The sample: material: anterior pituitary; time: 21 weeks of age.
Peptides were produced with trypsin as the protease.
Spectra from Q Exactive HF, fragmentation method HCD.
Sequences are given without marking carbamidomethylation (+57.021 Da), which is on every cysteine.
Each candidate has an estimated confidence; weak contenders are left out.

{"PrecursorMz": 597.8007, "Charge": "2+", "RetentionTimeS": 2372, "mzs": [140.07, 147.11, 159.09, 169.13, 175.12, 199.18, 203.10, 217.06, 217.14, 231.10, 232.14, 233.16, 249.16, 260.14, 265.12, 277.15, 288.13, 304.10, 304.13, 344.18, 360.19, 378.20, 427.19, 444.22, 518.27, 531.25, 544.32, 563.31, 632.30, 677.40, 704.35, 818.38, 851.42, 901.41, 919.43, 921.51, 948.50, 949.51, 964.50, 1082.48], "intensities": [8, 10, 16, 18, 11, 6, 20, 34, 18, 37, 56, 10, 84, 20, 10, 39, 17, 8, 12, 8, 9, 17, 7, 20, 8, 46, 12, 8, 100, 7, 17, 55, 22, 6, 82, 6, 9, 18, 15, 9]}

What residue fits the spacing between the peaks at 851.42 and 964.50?
The step is 113.08; leucine or isoleucine (L/I) has residue mass 113.08 and matches it.

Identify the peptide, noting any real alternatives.
TELFCQAVAR
Reliability: firm
Not ruled out: -

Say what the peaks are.
y1 +R = 175.12; y5 = 544.32; y6 +C = 704.35; y7 +F = 851.42; y8 +L = 964.50; b2 +TE = 231.10; b3 +L = 344.18; a2 = 203.10

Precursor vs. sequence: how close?
The computed m/z is 597.8004; the error is therefore +0.5 ppm.